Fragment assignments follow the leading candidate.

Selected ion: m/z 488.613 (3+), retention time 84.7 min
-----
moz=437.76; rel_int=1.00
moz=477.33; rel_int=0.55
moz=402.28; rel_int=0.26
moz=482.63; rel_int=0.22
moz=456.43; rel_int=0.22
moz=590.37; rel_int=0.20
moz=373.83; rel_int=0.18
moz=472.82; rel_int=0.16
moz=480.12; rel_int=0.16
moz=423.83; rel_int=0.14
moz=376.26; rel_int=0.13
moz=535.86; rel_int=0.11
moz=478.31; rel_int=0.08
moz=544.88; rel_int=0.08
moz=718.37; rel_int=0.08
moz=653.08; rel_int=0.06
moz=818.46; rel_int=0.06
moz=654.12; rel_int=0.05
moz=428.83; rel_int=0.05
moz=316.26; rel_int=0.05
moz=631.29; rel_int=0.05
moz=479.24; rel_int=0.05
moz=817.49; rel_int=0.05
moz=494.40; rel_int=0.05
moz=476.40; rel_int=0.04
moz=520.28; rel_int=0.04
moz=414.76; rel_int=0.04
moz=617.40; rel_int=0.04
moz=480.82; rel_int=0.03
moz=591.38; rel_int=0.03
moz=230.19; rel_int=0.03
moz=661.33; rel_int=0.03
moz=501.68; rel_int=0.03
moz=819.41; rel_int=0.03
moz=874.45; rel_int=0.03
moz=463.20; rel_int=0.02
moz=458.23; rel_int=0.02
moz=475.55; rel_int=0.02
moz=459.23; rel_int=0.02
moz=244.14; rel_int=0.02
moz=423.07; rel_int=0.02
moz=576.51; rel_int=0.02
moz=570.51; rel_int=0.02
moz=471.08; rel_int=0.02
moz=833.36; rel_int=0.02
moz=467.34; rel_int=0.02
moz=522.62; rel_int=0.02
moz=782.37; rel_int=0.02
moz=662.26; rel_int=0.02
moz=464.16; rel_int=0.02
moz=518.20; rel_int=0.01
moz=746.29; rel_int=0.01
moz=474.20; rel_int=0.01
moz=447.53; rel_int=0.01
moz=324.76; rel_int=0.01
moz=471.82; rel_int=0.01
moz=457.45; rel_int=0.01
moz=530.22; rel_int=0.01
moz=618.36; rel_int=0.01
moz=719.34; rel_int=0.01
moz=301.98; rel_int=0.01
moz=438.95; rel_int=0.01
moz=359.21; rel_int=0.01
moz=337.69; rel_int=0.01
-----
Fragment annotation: 376.26 y(1) | 477.33 y(2) | 590.37 y(3) | 661.33 y(4) | 718.37 y(5) | 631.29 b(3) | 316.26 b(3)++ | 373.83 b(4)++ | 402.28 b(5)++ | 874.45 b(6) | 437.76 b(6)++ | 544.88 b(8)++ | 535.86 b(8)-H2O++ | 482.63 precursor-H2O+++ | 478.31 y(2) iso1 | 591.38 y(3) iso1 | 662.26 y(4) iso1 | 719.34 y(5) iso1
Possible identities:
1. [TMT6plex]-TYHDGAITK[TMT6plex] - secure, 99%
Mods: a TMT 6/10/11-plex tag on the N-terminus and a TMT 6/10/11-plex tag on K9
Elemental formula: C60[13C]8H108N14[15N]2O19
Calculated mass: 1462.8186 Da
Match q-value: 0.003
Species: Rattus norvegicus

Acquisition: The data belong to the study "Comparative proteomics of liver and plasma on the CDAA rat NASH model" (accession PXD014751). Sample from Rattus norvegicus. Sample details: strain: Han Wistar (RjHan:WI); time: 12 weeks on diet; diet: CDAA and CSAA animals mixed in one TMT plex. Proteolysis was carried out with trypsin. Acquisition: CID on Orbitrap Fusion Lumos. Expect fragment mass errors of up to 0.5 m/z.